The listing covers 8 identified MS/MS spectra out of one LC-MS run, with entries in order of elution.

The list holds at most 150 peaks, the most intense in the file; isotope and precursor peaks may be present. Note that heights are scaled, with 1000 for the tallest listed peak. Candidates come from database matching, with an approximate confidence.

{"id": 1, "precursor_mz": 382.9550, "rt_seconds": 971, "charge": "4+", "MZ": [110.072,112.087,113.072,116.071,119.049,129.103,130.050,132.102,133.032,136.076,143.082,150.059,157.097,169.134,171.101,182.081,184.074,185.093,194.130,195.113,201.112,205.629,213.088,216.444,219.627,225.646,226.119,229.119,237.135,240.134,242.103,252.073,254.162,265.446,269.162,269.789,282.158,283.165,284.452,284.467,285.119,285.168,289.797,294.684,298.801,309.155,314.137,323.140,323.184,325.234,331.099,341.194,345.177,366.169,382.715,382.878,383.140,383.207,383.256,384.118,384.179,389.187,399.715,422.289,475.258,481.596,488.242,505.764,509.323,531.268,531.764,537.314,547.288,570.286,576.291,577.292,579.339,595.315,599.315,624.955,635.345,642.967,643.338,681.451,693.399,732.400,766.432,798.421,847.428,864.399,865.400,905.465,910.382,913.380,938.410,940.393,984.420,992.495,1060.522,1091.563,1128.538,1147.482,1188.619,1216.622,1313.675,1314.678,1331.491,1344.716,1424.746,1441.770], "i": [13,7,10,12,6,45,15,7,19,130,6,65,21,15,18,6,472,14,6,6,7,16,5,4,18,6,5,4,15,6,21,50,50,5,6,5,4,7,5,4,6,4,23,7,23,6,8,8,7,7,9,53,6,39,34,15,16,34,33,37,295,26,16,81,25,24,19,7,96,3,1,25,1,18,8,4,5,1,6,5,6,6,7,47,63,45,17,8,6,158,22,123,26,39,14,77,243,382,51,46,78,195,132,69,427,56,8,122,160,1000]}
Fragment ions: 294.684 = y4++ | 905.465 = y7+ | 992.495 = y8+ | 1091.563 = y9+ | 1188.619 = y10+ | 1344.716 = y11+ | 1441.770 = y12+ | 185.093 = b2+ | 341.194 = b3+ | 171.101 = b3++ | 219.627 = b4++ | 537.314 = b5+ | 269.162 = b5++ | 129.103 = y1-H2O+ | 488.242 = y8-NH3++ | 1424.746 = y12-NH3+ | 323.184 = b3-H2O+ | 157.097 = a2+ | 509.323 = a5+ | 254.162 = int PR | 112.087 = immonium R-NH3
Assignment: SPRPVSGMERERK (confident, 99%)
Monoisotopic mass: 1527.7940 Da
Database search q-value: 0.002

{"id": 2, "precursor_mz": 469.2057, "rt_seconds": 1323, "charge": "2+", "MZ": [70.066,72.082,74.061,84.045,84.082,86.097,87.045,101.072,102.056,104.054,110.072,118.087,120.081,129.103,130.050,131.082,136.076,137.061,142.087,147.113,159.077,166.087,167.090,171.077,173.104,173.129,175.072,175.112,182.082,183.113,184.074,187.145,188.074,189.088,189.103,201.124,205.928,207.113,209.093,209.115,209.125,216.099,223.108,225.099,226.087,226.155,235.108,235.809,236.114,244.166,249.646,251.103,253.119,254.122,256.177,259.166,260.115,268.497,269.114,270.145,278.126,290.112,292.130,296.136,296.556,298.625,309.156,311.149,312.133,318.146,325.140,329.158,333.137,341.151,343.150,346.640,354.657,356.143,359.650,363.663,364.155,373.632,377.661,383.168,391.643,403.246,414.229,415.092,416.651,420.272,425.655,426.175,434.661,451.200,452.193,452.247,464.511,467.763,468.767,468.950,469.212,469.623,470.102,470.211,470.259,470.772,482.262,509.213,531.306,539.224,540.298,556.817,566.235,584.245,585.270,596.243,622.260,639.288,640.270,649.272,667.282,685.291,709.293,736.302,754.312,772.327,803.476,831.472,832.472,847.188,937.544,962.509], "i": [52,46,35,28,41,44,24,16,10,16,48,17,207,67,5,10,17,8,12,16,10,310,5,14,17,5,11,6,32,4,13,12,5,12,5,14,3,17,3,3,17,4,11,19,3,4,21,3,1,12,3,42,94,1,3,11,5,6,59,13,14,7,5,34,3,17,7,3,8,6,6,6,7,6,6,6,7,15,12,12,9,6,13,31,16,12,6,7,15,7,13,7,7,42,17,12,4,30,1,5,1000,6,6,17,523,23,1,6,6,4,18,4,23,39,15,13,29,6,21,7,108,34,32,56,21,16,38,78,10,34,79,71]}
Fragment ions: 166.087 = y1+ | 253.119 = y2+ | 159.077 = b2+ | 296.136 = b3+ | 383.168 = b4+ | 584.245 = b6+ | 685.291 = b7+ | 343.150 = b7++ | 772.327 = b8+ | 235.108 = y2-H2O+ | 278.126 = b3-H2O+ | 452.193 = b5-H2O+ | 566.235 = b6-H2O+ | 667.282 = b7-H2O+ | 754.312 = b8-H2O+ | 377.661 = b8-H2O++ | 131.082 = a2+ | 312.133 = int SHS | 426.175 = int HSSN | 74.061 = immonium T | 110.072 = immonium H | 120.081 = immonium F | 167.090 = y1+ M+1 | 236.114 = y2-H2O+ M+1 | 254.122 = y2+ M+1
Assignment: ASHSSNTSF (confident, 99%)
Monoisotopic mass: 936.3937 Da
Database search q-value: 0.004

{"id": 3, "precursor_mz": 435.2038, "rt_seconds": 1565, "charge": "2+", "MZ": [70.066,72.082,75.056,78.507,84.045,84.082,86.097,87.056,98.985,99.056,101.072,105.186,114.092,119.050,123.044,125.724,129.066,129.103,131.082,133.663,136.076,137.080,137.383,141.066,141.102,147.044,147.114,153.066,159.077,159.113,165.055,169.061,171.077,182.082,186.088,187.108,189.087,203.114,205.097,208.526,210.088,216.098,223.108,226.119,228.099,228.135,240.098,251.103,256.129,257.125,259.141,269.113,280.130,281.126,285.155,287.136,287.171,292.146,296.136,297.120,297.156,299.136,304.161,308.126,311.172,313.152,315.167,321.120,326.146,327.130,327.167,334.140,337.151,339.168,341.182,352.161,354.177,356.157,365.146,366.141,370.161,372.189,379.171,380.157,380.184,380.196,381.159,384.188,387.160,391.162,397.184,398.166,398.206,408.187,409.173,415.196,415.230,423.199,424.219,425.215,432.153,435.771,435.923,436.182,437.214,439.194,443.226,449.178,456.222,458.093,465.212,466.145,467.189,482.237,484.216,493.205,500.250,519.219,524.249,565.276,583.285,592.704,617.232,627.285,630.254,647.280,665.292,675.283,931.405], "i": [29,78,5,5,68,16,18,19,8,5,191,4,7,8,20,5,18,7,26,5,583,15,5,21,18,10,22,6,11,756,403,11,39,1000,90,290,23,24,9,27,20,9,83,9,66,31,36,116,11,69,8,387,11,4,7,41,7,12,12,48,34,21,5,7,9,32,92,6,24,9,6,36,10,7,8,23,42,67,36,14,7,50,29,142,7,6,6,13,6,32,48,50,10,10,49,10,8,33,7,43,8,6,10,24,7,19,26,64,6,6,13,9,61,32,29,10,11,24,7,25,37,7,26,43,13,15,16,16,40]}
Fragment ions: 182.082 = y1+ | 269.113 = y2+ | 370.161 = y3+ | 187.108 = b2+ | 315.167 = b3+ | 372.189 = b4+ | 443.226 = b5+ | 500.250 = b6+ | 251.103 = y2-H2O+ | 409.173 = y4-H2O+ | 665.292 = y7-H2O+ | 297.156 = b3-H2O+ | 354.177 = b4-H2O+ | 425.215 = b5-H2O+ | 482.237 = b6-H2O+ | 583.285 = b7-H2O+ | 159.113 = a2+ | 287.171 = a3+ | 415.230 = a5+ | 129.066 = int GA | 131.082 = int GT-CO | 141.066 = int GT-H2O | 159.077 = int GT | 171.077 = int TS-H2O | 186.088 = int QG | 189.087 = int TS | 228.135 = int VQ | 257.125 = int QGA | 285.155 = int VQG | 287.136 = int GAGT | 72.082 = immonium V | 84.045 = immonium Q-NH3 | 101.072 = immonium Q | 136.076 = immonium Y | 137.080 = immonium Y M+1
Assignment: SVQGAGTSY (confident, 99%)
Monoisotopic mass: 868.3927 Da
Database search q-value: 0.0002

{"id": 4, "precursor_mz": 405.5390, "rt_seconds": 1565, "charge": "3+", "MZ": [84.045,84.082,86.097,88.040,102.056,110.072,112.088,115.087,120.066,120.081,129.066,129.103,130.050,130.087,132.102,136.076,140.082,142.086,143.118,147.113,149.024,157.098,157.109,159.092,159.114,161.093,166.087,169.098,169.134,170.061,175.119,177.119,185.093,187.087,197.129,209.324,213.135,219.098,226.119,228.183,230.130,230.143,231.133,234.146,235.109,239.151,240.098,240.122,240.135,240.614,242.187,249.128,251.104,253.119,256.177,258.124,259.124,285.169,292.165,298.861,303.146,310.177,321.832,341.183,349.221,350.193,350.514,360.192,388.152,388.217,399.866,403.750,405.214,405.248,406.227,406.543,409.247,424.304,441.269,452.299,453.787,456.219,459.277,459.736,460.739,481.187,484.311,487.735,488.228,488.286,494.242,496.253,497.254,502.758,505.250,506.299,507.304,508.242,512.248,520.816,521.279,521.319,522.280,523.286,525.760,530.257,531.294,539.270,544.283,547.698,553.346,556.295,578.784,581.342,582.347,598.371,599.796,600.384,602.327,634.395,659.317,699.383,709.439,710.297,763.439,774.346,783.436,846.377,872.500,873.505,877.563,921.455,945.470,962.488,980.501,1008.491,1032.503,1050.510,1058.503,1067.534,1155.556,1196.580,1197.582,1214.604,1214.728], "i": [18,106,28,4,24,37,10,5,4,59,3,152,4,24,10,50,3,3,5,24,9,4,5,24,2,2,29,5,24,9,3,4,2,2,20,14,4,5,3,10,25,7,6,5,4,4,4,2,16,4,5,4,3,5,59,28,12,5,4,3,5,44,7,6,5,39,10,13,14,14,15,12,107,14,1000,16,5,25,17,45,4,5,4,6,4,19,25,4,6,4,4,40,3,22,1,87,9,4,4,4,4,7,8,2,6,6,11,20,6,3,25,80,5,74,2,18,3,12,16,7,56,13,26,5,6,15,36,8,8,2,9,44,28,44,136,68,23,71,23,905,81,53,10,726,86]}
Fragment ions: 166.087 = y1+ | 253.119 = y2+ | 496.253 = y4+ | 659.317 = y5+ | 774.346 = y6+ | 1058.503 = y8+ | 285.169 = b2+ | 441.269 = b3+ | 556.295 = b4+ | 962.488 = b7+ | 235.109 = y2-H2O+ | 539.270 = b4-NH3+ | 945.470 = b7-NH3+ | 1032.503 = b8-NH3+ | 399.866 = parent-NH3+++ | 1214.604 = parent+ | 84.045 = immonium Q-NH3 | 88.040 = immonium D | 112.088 = immonium R-NH3 | 120.081 = immonium F | 136.076 = immonium Y | 497.254 = y4+ M+1
Assignment: RQRDYSRSF (probable, 90%)
Monoisotopic mass: 1213.5952 Da
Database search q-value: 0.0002

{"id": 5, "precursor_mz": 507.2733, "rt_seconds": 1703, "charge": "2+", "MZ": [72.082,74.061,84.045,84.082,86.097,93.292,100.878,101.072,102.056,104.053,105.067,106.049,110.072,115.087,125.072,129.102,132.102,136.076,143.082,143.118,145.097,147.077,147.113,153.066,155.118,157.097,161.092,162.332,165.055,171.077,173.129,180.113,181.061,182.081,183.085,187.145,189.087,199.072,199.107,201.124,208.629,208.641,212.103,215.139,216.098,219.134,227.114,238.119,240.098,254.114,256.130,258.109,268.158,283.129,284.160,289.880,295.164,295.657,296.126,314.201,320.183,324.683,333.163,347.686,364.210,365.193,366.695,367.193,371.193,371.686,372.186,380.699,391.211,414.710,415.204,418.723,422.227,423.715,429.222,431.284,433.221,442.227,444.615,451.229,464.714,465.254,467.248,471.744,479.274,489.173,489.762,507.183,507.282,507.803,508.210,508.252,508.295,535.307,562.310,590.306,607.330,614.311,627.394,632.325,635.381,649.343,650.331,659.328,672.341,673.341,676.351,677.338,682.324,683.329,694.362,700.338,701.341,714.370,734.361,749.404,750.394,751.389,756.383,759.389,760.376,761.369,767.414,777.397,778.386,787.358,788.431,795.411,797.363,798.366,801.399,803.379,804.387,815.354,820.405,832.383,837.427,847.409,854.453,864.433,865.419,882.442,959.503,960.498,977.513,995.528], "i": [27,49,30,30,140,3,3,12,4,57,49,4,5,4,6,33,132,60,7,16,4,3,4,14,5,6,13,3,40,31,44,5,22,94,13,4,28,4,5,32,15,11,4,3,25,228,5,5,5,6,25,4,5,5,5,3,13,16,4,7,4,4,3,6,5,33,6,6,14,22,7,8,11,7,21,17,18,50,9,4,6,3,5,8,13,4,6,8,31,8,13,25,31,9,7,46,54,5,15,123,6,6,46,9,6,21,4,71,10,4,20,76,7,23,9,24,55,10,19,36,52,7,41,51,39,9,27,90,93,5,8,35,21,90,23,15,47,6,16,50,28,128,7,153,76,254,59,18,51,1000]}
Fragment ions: 132.102 = y1+ | 219.134 = y2+ | 320.183 = y3+ | 632.325 = y6+ | 788.431 = y7+ | 479.274 = b4+ | 607.330 = b5+ | 694.362 = b6+ | 347.686 = b6++ | 795.411 = b7+ | 882.442 = b8+ | 201.124 = y2-H2O+ | 614.311 = y6-H2O+ | 364.210 = b3-H2O+ | 365.193 = b3-NH3+ | 590.306 = b5-NH3+ | 295.164 = b5-H2O++ | 295.657 = b5-NH3++ | 676.351 = b6-H2O+ | 677.338 = b6-NH3+ | 777.397 = b7-H2O+ | 778.386 = b7-NH3+ | 864.433 = b8-H2O+ | 865.419 = b8-NH3+ | 101.072 = a1+ | 767.414 = a7+ | 854.453 = a8+ | 74.061 = immonium T | 84.045 = immonium Q-NH3 | 86.097 = immonium L/I
Assignment: QPRPQSTSL (probable, 90%)
Monoisotopic mass: 1012.5302 Da
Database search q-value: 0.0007

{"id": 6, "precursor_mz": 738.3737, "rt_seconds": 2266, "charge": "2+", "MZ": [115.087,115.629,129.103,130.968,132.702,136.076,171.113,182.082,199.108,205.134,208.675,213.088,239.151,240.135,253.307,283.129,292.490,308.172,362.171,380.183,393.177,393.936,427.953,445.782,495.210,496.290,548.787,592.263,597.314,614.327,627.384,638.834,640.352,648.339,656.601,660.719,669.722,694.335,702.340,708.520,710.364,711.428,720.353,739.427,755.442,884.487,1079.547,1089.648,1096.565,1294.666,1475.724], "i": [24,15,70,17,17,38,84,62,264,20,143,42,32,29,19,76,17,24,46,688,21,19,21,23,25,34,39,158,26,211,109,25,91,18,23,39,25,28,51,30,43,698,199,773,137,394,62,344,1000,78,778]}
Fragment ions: 182.082 = y1+ | 283.129 = y2+ | 380.183 = y3+ | 495.210 = y4+ | 592.263 = y5+ | 627.384 = b5+ | 755.442 = b6+ | 884.487 = b7+ | 1096.565 = b9+ | 548.787 = b9++ | 597.314 = b10++ | 1294.666 = b11+ | 362.171 = y3-H2O+ | 239.151 = b2-H2O+ | 240.135 = b2-NH3+ | 496.290 = b4-H2O+ | 1079.547 = b9-NH3+ | 638.834 = b11-H2O++ | 171.113 = int PT-CO | 199.108 = int PT | 213.088 = int PD | 136.076 = immonium Y
Assignment: KQKEIQEPDPTY (confident, 99%)
Monoisotopic mass: 1474.7304 Da
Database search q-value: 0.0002

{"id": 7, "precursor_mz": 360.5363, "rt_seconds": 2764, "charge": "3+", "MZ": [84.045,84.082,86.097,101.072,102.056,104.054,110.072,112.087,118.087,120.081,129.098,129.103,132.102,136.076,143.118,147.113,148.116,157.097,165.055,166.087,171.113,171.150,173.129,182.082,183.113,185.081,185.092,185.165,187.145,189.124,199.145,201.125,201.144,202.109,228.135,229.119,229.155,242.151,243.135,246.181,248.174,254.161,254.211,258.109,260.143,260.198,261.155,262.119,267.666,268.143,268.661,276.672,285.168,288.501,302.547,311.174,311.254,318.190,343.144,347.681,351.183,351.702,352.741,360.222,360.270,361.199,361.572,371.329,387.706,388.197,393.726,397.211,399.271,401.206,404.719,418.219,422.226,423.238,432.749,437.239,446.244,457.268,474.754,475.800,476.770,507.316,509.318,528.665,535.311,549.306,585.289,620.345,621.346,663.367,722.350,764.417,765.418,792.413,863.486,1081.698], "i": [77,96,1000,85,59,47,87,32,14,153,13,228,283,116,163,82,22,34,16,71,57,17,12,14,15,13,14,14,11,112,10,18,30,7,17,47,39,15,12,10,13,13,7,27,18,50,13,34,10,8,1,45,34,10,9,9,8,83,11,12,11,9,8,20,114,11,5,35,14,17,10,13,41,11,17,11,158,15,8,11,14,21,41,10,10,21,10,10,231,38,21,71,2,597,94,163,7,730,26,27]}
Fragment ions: 132.102 = y1+ | 189.124 = y2+ | 285.168 = b2+ | 422.226 = b3+ | 535.311 = b4+ | 663.367 = b5+ | 792.413 = b6+ | 446.244 = b7++ | 474.754 = b8++ | 171.113 = y2-H2O+ | 268.143 = b2-NH3+ | 387.706 = b6-H2O++ | 388.197 = b6-NH3++ | 437.239 = b7-H2O++ | 507.316 = a4+ | 764.417 = a6+ | 129.103 = int VG-CO | 157.097 = int VG | 201.125 = int EV-CO | 229.119 = int EV | 242.151 = int LQ | 258.109 = int QE | 84.045 = immonium E-H2O | 86.097 = immonium L/I | 101.072 = immonium Q | 102.056 = immonium E | 110.072 = immonium H | 112.087 = immonium R-NH3 | 765.418 = a6+ M+1
Assignment: RQHLQEVGL (confident, 99%)
Monoisotopic mass: 1078.5883 Da
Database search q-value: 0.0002

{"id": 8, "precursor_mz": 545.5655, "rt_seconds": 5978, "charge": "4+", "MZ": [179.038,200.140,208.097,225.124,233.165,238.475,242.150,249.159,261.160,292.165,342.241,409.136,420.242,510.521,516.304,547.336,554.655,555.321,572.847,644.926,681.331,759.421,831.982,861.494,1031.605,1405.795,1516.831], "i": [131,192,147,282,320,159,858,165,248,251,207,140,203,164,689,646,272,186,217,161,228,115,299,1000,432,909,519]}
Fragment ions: 547.336 = y4+ | 861.494 = y7+ | 1031.605 = y9+ | 516.304 = y9++ | 572.847 = y10++ | 554.655 = y15+++ | 242.150 = b2+ | 1405.795 = b13+ | 1516.831 = y14-NH3+ | 225.124 = b2-NH3+ | 233.165 = int FL-CO | 261.160 = int FL | 292.165 = int YK
Assignment: LQIYKQGGFLGLSNIKFRP (probable, 90%)
Monoisotopic mass: 2178.2313 Da
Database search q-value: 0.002

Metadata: Origin (species): Homo sapiens. Survey of the MHC class I immunopeptidome of primary high-grade serous ovarian cancer tumors to find tumor-specific antigens, including those from non-exonic and aberrantly expressed sequences. Each tumor was analysed separately, with some tumors injected twice; there are no treatment or control groups. Sample conditions: material: ovarian tumor tissue; clinical group: high-grade serous ovarian carcinoma; extract: MHC class I immunoprecipitated peptides (W6/32). Protease digestion: not performed. The instrument was Q Exactive HF.